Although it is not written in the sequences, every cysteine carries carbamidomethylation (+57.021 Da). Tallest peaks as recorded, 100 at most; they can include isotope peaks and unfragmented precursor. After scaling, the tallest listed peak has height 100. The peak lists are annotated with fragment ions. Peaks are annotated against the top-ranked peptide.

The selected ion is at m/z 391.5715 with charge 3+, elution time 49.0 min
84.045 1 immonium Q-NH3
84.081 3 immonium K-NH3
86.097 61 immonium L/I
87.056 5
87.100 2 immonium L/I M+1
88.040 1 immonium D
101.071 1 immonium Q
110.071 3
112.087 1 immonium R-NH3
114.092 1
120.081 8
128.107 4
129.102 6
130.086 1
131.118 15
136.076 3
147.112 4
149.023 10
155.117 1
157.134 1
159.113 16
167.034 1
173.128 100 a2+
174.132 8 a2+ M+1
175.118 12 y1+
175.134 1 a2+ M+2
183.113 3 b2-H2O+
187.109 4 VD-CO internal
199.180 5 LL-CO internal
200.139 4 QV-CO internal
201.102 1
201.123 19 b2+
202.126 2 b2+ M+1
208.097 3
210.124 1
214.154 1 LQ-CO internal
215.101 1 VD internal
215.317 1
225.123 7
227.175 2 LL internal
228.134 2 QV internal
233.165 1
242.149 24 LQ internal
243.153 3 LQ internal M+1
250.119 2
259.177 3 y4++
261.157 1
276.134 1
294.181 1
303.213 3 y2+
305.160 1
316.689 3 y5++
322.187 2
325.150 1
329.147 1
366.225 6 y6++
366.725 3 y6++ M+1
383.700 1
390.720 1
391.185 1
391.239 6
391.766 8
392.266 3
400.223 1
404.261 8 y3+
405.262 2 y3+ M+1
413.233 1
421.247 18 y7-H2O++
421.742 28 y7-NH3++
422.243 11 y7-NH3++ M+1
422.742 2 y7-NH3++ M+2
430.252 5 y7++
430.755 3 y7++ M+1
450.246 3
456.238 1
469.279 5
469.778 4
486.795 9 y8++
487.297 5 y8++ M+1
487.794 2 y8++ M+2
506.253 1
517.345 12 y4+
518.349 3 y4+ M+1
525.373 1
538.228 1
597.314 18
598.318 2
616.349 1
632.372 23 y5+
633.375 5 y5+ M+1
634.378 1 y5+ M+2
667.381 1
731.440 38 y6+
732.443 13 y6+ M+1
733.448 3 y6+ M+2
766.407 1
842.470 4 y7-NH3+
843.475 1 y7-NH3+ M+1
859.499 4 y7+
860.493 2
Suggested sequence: SLLQVDLTKR (prob. 0.99)
Formula: C51H93N15O16; Theoretical neutral mass: 1171.6925 Da; Explained intensity: 75%; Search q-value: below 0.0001; Neutral mass: 1171.693 Da

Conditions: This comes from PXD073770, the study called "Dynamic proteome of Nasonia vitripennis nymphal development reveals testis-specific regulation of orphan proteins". The sample was taken from Nasonia vitripennis. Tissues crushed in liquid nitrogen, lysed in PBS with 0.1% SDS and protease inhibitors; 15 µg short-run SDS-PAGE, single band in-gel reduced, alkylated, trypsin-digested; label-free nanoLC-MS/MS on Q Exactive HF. Protein digestion was performed with trypsin. Instrument used: Q Exactive HF.